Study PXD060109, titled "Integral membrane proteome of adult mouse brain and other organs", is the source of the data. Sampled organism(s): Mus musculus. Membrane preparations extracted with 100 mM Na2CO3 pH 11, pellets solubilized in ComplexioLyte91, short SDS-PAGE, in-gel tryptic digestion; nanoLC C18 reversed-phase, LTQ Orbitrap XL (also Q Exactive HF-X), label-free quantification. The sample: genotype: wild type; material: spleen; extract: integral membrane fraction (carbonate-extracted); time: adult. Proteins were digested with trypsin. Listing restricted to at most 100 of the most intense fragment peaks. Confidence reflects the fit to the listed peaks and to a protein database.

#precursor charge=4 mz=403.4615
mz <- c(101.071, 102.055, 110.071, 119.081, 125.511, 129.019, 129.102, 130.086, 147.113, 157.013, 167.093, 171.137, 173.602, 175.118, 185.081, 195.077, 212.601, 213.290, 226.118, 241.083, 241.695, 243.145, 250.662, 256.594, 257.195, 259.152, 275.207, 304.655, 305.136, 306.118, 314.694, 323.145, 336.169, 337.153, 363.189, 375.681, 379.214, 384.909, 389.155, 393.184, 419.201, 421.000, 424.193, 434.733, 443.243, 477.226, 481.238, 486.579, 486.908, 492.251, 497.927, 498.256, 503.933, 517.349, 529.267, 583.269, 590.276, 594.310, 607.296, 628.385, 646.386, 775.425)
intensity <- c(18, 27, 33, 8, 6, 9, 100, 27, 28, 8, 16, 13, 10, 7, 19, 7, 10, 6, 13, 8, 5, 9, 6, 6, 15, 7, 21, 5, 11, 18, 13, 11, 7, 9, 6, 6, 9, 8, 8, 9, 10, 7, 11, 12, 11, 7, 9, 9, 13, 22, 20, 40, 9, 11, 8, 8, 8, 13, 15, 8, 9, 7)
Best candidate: TQH[+57.0215]IGNQEENKKK
Reliability: 0.50
Other candidates: [+57.0215]-TQHIGNQEENKKK 0.20
The doubt is over which residue is modified.
Interpreted peaks under the best match: {"y1": 147.113, "y2": 275.207, "y4": 517.349, "y5": 646.386, "y6": 775.425, "y6^3": 259.152, "y12^3": 503.933, "b3": 424.193, "b3^2": 212.601, "b5": 594.310, "y1-H2O": 129.102, "y1-NH3": 130.086, "y2-H2O": 257.195, "y4-NH3^2": 250.662, "y5-H2O": 628.385, "y5-H2O^2": 314.694, "y6-H2O^2": 379.214, "y7-H2O^2": 443.243, "y9-NH3^2": 529.267, "immonium Q": 101.071, "immonium E": 102.055, "immonium H": 110.071}